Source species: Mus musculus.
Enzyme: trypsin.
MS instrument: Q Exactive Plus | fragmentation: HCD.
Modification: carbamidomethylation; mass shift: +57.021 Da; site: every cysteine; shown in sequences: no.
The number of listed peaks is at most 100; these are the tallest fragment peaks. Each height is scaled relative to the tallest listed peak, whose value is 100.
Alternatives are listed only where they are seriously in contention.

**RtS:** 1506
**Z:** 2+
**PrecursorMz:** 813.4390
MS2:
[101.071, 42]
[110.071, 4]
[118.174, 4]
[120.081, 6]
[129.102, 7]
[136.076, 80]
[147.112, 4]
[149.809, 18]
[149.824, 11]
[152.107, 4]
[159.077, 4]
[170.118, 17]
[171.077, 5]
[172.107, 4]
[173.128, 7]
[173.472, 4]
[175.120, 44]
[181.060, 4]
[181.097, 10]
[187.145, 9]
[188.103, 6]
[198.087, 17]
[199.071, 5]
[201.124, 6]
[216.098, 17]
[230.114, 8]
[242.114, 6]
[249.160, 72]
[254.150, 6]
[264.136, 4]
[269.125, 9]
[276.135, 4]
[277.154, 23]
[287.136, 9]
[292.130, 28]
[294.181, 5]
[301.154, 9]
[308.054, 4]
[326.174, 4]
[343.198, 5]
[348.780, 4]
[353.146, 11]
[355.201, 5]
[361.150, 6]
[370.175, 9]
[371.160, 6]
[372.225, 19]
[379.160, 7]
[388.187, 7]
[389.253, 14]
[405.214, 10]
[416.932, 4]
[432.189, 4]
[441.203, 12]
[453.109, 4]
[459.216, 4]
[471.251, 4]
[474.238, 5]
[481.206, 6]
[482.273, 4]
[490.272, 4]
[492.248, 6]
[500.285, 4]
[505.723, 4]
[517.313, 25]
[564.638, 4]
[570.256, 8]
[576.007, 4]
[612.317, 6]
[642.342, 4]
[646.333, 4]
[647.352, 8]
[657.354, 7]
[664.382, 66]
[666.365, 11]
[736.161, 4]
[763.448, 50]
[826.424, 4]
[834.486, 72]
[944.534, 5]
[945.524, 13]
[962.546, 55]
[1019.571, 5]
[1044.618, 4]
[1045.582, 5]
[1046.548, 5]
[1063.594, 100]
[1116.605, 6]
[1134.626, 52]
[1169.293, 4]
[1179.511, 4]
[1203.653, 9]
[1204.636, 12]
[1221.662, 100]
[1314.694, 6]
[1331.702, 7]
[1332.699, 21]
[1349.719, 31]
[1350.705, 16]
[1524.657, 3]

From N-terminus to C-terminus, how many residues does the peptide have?
13 amino acid residues.

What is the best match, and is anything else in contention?
LYQSATQAVFQK(hib)R 90%

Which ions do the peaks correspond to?
y_1+ (175.120), y_2+ (389.253), y_3+ (517.313), y_4+ (664.382), y_5+ (763.448), y_6+ (834.486), y_7+ (962.546), y_8+ (1063.594), y_9+ (1134.626), y_10+ (1221.662), y_11+ (1349.719), b_2+ (277.154), b_3+ (405.214), b_4+ (492.248), y_2-NH3+ (372.225), y_3-NH3+ (500.285), y_4-NH3+ (647.352), y_7-NH3+ (945.524), y_8-H2O+ (1045.582), y_10-H2O+ (1203.653), y_10-NH3+ (1204.636), y_11-H2O+ (1331.702), y_11-NH3+ (1332.699), y_11-H2O++ (666.365), b_3-NH3+ (388.187), b_4-H2O+ (474.238), a_2+ (249.160), internal SA (159.077), internal QS-CO (188.103), internal QS-H2O (198.087), internal QS (216.098), internal TQ (230.114), internal YQ-CO (264.136), internal QSA-H2O (269.125), internal FQ (276.135), internal QSA (287.136), internal YQ (292.130), internal ATQ (301.154), internal QK(hib) (343.198), internal YQS-H2O (361.150), internal YQS (379.160), immonium Q (101.071), immonium F (120.081), immonium Y (136.076)

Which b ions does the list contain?
b2, b3 and b4.

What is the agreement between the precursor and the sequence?
Theoretical m/z = 813.4359, thus error = +3.8 ppm.